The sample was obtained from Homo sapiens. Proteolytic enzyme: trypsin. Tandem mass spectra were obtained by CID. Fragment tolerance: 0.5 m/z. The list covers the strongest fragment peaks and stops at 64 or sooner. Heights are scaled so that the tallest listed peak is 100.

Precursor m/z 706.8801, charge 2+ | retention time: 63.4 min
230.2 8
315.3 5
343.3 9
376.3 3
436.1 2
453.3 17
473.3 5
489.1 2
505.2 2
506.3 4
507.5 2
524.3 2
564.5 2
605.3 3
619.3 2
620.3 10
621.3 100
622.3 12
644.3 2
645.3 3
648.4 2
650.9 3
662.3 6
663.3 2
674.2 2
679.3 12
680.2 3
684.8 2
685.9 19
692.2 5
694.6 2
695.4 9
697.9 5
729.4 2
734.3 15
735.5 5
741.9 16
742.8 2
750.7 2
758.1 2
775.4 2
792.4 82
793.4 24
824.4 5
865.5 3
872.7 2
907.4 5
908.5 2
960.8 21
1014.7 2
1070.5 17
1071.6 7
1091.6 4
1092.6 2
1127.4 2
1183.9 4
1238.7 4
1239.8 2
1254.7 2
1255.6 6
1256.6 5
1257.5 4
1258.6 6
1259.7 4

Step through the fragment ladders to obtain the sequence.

With a charge of 2+, the precursor at m/z 706.8801 amounts to 1411.746 Da as a neutral molecule.

y-ion series, C-terminus onward, starting at 19.018 (water plus a proton):
y? 453.3: +434.3 = a gap (residues unknown)
y? 679.3: +226.0 = a gap that may be E + P, or L/I + L/I (this step gives no order)
y? 792.4: +113.1 = L/I
y? 907.4: +115.0 = D
y? 1070.5: +163.1 = Y
Whole peptide (MH+) minus the last y ion: 342.3 = L/I with the terminal +229.16

b ions: N-terminus first, starting mass one proton (1.007):
b1 343.3: +342.3 = L/I with the terminal +229.16
b2 506.3: +163.0 = Y
b3 621.3: +115.0 = D
b4 734.3: +113.0 = L/I
b6 960.8: +226.5 = a gap that may be E + P, or L/I + L/I (this step gives no order)
b7 1091.6: +130.8 = M
b8 1238.7: +147.1 = F
The gap from the last b ion to the whole peptide (MH+, less water) is 156.0, which corresponds to R

From these steps alone: [TMT6plex]-LYDL{226.5}MFR. Mass does not tell L from I, so L stands for either.

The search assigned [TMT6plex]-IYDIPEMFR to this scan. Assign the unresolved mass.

PE accounts for the 226.5 gap (calc. 226.095).
The peptide's calculated mass is 1411.737 Da.

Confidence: 90%
Annotated peaks: 621.3 [b3] | 792.4 [y6] | 793.4 [y6 isotope] | 960.8 [b6] | 1070.5 [y8] | 453.3 [y3] | 734.3 [b4] | 679.3 [y5] | 622.3 [b3 isotope] | 343.3 [b1] | 1071.6 [y8 isotope] | 662.3 [y5-NH3] | 697.9 [parent-H2O++] | 315.3 [a1] | 907.4 [y7] | 735.5 [b4 isotope] | 1091.6 [b7] | 1238.7 [b8] | 506.3 [b2] | 680.2 [y5 isotope] | 663.3 [y5-NH3 isotope] | 775.4 [y6-NH3] | 908.5 [y7 isotope] | 1092.6 [b7 isotope] | 1239.8 [b8 isotope]